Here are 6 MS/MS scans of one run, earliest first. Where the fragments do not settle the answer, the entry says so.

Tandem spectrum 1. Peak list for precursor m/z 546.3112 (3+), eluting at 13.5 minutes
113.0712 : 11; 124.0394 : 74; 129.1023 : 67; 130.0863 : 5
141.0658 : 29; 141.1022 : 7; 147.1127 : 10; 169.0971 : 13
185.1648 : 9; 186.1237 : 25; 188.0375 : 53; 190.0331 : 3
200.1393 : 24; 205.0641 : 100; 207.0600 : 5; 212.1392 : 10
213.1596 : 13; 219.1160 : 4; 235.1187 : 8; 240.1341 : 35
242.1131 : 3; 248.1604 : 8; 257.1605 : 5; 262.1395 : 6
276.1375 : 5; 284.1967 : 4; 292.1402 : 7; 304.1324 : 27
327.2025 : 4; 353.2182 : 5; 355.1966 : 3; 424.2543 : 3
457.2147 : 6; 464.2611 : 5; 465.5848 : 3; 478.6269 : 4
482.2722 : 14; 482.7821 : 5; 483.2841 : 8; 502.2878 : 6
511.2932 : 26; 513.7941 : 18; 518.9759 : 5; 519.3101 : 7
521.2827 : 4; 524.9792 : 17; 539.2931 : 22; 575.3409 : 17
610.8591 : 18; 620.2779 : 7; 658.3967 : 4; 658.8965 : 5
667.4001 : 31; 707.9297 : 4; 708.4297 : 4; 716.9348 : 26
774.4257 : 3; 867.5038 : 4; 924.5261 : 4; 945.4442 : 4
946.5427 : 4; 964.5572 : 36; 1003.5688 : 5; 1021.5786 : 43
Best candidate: GM[Oxidation]VLAKPGSIK[Carbamidomethyl]PHTK
Confidence in the match: low
Also possible: GM[Oxidation]VLAKPGSIKPH[Carbamidomethyl]TK (very low)
Identified fragments under the best match: 147.1127: y1; 248.1604: y2; 482.2722: y4; 867.5038: y7; 924.5261: y8; 1021.5786: y9; 511.2932: y9²⁺; 575.3409: y10²⁺; 610.8591: y11²⁺; 716.9348: y13²⁺; 205.0641: b2; 304.1324: b3; 129.1023: y1-H2O; 130.0863: y1-NH3; 464.2611: y4-H2O; 1003.5688: y9-H2O; 502.2878: y9-H2O²⁺; 658.3967: y12-H2O²⁺; 707.9297: y13-H2O²⁺; 141.0658: b2-CH4SO; 240.1341: b3-CH4SO; 353.2182: b4-CH4SO; 424.2543: b5-CH4SO; 276.1375: a3; 524.9792: precursor-CH4SO³⁺; 242.1131: internal PGS; 284.1967: internal VLA; 355.1966: internal PGSI; 521.2827: internal K[Carbamidomethyl]PHT; 658.8965: y12-H2O²⁺ 13C; 708.4297: y13-H2O²⁺ 13C

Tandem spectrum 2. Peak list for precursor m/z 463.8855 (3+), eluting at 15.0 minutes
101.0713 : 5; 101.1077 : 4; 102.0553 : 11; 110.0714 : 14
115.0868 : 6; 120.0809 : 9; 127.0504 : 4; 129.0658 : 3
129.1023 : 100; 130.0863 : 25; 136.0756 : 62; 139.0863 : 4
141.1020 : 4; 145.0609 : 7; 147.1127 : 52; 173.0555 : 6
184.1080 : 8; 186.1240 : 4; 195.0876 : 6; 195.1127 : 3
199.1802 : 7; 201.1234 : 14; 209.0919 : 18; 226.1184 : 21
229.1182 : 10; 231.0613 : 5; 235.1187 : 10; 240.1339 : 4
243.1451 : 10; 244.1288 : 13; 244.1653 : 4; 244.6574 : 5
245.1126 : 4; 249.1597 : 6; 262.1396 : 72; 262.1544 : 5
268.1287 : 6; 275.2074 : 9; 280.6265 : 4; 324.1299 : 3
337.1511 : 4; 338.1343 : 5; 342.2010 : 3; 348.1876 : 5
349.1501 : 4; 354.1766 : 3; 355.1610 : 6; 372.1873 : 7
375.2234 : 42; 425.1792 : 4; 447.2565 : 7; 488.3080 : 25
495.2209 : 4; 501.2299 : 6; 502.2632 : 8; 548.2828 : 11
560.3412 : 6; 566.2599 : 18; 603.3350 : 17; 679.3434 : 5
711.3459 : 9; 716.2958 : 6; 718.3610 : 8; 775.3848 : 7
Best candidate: NKEENGN[Deamidated]DLIDK
Confidence in the match: high
Also possible: n/a
Mods: deamidation on N7
Intensity explained: 61%
Taxon: Acetivibrio thermocellus
Identified fragments: 147.1127: y1; 262.1396: y2; 375.2234: y3; 488.3080: y4; 244.6574: y4²⁺; 603.3350: y5; 718.3610: y6; 775.3848: y7; 243.1451: b2; 372.1873: b3; 501.2299: b4; 129.1023: y1-H2O; 130.0863: y1-NH3; 244.1288: y2-H2O; 245.1126: y2-NH3; 226.1184: b2-NH3; 354.1766: b3-H2O; 355.1610: b3-NH3; 145.0609: internal GN[Deamidated]-CO; 173.0555: internal GN[Deamidated]; 201.1234: internal DL-CO; 229.1182: internal DL; 231.0613: internal N[Deamidated]D; 342.2010: internal DLI; 101.1077: K immonium; 102.0553: E immonium

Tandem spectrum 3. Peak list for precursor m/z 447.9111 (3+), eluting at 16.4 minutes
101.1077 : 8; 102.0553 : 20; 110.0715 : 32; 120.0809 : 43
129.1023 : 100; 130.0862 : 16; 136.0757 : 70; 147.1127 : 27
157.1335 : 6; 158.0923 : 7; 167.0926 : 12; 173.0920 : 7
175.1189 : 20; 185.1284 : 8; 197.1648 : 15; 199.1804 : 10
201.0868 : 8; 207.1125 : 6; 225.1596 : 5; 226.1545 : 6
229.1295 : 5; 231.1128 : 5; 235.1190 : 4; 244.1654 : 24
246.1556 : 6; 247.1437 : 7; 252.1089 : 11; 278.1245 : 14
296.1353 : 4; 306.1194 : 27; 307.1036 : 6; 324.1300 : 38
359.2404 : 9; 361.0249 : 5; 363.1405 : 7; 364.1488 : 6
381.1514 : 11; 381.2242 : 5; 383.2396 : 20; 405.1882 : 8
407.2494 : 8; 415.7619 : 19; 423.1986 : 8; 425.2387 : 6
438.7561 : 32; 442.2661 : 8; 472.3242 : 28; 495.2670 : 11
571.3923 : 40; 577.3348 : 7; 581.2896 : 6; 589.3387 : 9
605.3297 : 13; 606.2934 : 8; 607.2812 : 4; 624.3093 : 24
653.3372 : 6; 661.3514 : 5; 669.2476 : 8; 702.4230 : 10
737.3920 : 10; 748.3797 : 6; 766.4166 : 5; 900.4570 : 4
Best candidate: KIAEYLQ[Deamidated]NHPK
Confidence in the match: high
Also possible: KIAEYLQN[Deamidated]HPK (very low)
Mods: deamidation on Q7
Intensity explained: 45%
Taxon: Acetivibrio thermocellus
Identified fragments under the best match: 147.1127: y1; 244.1654: y2; 381.2242: y3; 495.2670: y4; 624.3093: y5; 737.3920: y6; 900.4570: y7; 442.2661: b4; 605.3297: b5; 129.1023: y1-H2O; 130.0862: y1-NH3; 226.1545: y2-H2O; 607.2812: y5-NH3; 225.1596: b2-NH3; 425.2387: b4-NH3; 101.1077: a1; 577.3348: a5; 364.1488: internal AEY; 381.1514: internal Q[Deamidated]NH; 102.0553: E immonium; 110.0715: H immonium; 136.0757: Y immonium

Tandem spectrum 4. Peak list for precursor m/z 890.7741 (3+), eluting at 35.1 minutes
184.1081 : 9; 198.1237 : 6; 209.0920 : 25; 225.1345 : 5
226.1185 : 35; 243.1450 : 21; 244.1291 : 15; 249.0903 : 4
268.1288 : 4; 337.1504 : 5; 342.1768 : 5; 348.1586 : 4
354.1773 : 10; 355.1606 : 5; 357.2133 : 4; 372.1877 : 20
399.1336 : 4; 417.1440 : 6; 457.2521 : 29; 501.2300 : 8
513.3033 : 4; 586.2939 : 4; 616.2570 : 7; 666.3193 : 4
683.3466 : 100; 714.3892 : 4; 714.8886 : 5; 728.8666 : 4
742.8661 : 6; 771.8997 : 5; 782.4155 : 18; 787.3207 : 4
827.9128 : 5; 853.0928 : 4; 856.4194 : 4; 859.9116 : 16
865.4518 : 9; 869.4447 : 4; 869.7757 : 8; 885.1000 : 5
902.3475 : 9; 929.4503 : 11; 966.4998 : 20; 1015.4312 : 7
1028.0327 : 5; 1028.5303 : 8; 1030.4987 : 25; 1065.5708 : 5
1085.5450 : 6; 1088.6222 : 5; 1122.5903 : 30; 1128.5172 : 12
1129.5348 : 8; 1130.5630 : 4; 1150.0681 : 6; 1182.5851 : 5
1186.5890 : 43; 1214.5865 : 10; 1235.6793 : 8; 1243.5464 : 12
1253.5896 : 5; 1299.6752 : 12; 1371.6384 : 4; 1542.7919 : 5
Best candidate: NKEEN[Deamidated]GNDLIDKIGVTM[Oxidation]VPEGPAGR
Confidence in the match: very high
Also possible: n/a
Mods: deamidation on N5 and oxidation on M17
Intensity explained: 83%
Taxon: Acetivibrio thermocellus
Identified fragments: 457.2521: y5; 586.2939: y6; 683.3466: y7; 342.1768: y7²⁺; 782.4155: y8; 929.4503: y9; 1030.4987: y10; 1186.5890: y12; 1299.6752: y13; 714.3892: y14²⁺; 1542.7919: y15; 771.8997: y15²⁺; 1028.0327: y20²⁺; 1085.5450: y21²⁺; 1150.0681: y22²⁺; 1214.5865: y23²⁺; 243.1450: b2; 372.1877: b3; 501.2300: b4; 616.2570: b5; 787.3207: b7; 902.3475: b8; 1015.4312: b9; 1128.5172: b10; 1243.5464: b11; 1371.6384: b12; 742.8661: b13²⁺; 666.3193: y7-NH3; 865.4518: y9-CH4SO; 966.4998: y10-CH4SO; 1065.5708: y11-CH4SO; 1122.5903: y12-CH4SO; 1235.6793: y13-CH4SO; 1182.5851: y23-CH4SO²⁺; 225.1345: b2-H2O; 226.1185: b2-NH3; 354.1773: b3-H2O; 355.1606: b3-NH3; 869.4447: precursor-CH4SO³⁺; 885.1000: precursor-NH3³⁺; 244.1291: internal DK; 249.0903: internal TM[Oxidation]; 348.1586: internal VTM[Oxidation]; 357.2133: internal IDK; 714.8886: y14²⁺ 13C; 869.7757: precursor-CH4SO³⁺ 13C; 1028.5303: y20²⁺ 13C

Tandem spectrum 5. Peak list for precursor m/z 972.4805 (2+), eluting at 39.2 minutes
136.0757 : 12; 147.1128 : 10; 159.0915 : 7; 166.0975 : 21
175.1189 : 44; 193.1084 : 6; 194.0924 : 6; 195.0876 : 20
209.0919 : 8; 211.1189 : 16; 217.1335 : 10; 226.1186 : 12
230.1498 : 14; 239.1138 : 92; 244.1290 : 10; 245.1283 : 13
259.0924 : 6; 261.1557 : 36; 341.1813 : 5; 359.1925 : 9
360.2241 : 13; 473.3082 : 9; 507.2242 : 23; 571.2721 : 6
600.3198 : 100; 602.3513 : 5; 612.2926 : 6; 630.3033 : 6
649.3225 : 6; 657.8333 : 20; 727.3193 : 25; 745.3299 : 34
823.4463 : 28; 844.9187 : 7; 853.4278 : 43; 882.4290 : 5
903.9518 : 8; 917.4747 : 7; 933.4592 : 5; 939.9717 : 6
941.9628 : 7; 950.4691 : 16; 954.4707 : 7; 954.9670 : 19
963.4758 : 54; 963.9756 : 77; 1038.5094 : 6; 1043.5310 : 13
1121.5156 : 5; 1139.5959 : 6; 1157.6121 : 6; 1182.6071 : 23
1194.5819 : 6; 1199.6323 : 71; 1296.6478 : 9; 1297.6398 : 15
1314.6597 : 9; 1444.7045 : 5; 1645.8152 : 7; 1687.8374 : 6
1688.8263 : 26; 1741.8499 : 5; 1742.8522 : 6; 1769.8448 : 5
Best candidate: TKEEM[Oxidation]INYWEELVNK with an M+2 precursor
Confidence in the match: high
Also possible: n/a
Mods: oxidation on M5
Intensity explained: 13%
Taxon: Acetivibrio thermocellus
Identified fragments: 147.1128: y1; 261.1557: y2; 360.2241: y3; 473.3082: y4; 602.3513: y5; 917.4747: y7; 1194.5819: y9; 230.1498: b2; 359.1925: b3; 244.1290: y2-NH3; 341.1813: b3-H2O; 571.2721: b5-CH4SO; 136.0757: Y immonium; 159.0915: W immonium

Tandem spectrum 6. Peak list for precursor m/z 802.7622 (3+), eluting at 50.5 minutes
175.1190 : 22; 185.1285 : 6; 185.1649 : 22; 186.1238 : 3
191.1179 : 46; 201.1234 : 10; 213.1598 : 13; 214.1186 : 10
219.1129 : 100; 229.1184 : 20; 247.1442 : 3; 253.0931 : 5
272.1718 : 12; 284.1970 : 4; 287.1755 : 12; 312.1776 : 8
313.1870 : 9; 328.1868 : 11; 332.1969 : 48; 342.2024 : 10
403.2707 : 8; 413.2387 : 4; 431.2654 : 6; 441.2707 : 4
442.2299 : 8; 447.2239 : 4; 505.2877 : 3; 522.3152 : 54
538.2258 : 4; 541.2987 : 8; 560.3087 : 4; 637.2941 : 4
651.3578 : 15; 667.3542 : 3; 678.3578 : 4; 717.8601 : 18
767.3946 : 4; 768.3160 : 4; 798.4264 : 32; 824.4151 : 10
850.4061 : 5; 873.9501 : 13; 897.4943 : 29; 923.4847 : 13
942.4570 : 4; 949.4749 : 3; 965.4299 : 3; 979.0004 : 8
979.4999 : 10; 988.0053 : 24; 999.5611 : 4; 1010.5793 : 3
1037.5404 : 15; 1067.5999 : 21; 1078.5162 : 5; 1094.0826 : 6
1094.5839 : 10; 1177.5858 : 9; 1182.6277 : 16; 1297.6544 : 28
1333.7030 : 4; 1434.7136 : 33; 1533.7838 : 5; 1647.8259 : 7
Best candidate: FALVEVVNVHDDGIVFEPIHR with an M+1 precursor
Confidence in the match: very high
Also possible: n/a
Mods: none
Intensity explained: 89%
Taxon: Acetivibrio thermocellus
Identified fragments: 175.1190: y1; 312.1776: y2; 522.3152: y4; 651.3578: y5; 798.4264: y6; 897.4943: y7; 1010.5793: y8; 1067.5999: y9; 1182.6277: y10; 1297.6544: y11; 1434.7136: y12; 717.8601: y12²⁺; 1533.7838: y13; 767.3946: y13²⁺; 1647.8259: y14; 824.4151: y14²⁺; 873.9501: y15²⁺; 923.4847: y16²⁺; 988.0053: y17²⁺; 1037.5404: y18²⁺; 1094.0826: y19²⁺; 219.1129: b2; 332.1969: b3; 431.2654: b4; 560.3087: b5; 505.2877: y4-NH3; 979.0004: y17-H2O²⁺; 979.4999: y17-NH3²⁺; 191.1179: a2; 403.2707: a4; 185.1285: internal AL; 185.1649: internal LV-CO; 186.1238: internal VN-CO; 201.1234: internal VE-CO; 213.1598: internal LV; 214.1186: internal VN; 229.1184: internal VE; 247.1442: internal VF; 253.0931: internal HD; 284.1970: internal ALV; 313.1870: internal VVN; 328.1868: internal VEV; 342.2024: internal LVE; 413.2387: internal ALVE; 441.2707: internal LVEV; 442.2299: internal EVVN; 1094.5839: y19²⁺ 13C

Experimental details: Cells separated from substrate by centrifugation, bead-beating lysis, SDS-PAGE with each lane cut into 16 slices, in-gel trypsin digestion, C18 desalting; nanoLC-MS/MS on Q Exactive, 90 min gradient, data-dependent top-10, label-free quantification. The digesting enzyme was trypsin. Measured on Q Exactive (HCD).